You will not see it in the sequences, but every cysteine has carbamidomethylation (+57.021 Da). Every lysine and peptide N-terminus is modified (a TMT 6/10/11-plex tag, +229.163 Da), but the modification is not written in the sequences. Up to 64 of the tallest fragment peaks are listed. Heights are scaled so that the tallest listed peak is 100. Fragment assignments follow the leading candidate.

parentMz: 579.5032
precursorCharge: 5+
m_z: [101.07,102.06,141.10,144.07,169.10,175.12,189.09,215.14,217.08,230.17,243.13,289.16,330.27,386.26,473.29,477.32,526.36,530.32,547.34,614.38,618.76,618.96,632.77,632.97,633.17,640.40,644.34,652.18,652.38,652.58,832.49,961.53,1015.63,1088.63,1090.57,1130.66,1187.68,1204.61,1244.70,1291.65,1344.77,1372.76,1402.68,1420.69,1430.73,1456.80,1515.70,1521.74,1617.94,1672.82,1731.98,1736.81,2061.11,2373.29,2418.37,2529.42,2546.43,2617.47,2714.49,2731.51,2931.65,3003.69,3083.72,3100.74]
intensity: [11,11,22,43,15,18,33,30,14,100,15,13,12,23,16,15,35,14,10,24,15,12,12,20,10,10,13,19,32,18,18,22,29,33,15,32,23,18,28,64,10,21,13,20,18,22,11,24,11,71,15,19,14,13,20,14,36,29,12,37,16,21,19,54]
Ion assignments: Imm-Q (101.07); Imm-E (102.06); y1 (175.12); intact tag (230.17); y2 (289.16); b2 (386.26); b3 (473.29); b4 (530.32); y5 (832.49); y6 (961.53); b6 (1015.63); y7 (1090.57); b7 (1130.66); b8 (1187.68); y8 (1204.61); b9 (1244.70); y9 (1291.65); a10 (1344.77); b10 (1372.76); y10-H2O (1402.68); y10 (1420.69); y11 (1521.74)
Putative peptide: GVSGQKDGGQTESNEEGKENR
Est. probability: 0.99
Molecular formula: C109[13C]12H200N33[15N]3O45; Explained intensity: 37%; Cleavages seen: 16 of 20; Source protein: Ubiquitin-associated protein 2-like (UBAP2L, Q14157); Protein's organism: Homo sapiens; Measured neutral mass: 2892.480 Da

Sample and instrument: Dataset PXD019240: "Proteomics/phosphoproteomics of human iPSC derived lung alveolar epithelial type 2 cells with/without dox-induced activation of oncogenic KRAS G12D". organism=Homo sapiens. Recorded for this sample: strain: iPSC line with NKX2-1 GFP and SFTPC tdTomato reporters; material: iPSC-derived alveolar epithelial type 2 cells; genotype: doxycycline-inducible KRAS G12D in AAVS1; extract: whole proteome; tmt mix: doxycycline vs vehicle. The proteins had been digested by trypsin. Data acquired on Q Exactive HF-X. Where isotope peaks gave a fragment's charge, it was converted to its singly charged m/z.